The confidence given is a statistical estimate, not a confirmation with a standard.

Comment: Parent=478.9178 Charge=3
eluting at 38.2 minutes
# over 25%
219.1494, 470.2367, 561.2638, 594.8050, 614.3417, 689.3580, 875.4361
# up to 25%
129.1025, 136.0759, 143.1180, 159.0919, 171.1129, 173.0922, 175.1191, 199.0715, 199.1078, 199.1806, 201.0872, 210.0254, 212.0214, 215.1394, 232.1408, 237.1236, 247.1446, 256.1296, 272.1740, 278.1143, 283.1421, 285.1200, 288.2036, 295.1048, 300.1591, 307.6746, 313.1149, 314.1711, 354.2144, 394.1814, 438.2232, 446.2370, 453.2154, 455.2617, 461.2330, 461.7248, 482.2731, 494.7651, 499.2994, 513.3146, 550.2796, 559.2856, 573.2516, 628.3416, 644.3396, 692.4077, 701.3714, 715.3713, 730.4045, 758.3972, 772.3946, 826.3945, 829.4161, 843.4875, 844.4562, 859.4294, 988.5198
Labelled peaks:
175.1191: y1
446.2370: y3
561.2638: y4
689.3580: y5
875.4361: y6
438.2232: y6^2+
988.5198: y7
494.7651: y7^2+
559.2856: y8^2+
594.8050: y9^2+
644.3396: y10^2+
247.1446: b2
550.2796: y8-H2O^2+
219.1494: a2
314.1711: internal AEL
159.0919: imm W
Possible peptides:
- FVAELWKDVD[Carbamidomethyl]R (confidence 70%)
- anything else (confidence 30%)

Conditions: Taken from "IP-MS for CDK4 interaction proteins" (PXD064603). Sample species: Homo sapiens. Sample details: strain: HEK-293T; material: cells; genotype: Flag empty vector; treatment: anti-Flag immunoprecipitation; time: 48 h after transfection; extract: Flag M2-agarose pull-down, SDS-PAGE. Cleaved with trypsin. Setup: Orbitrap Fusion Lumos, HCD.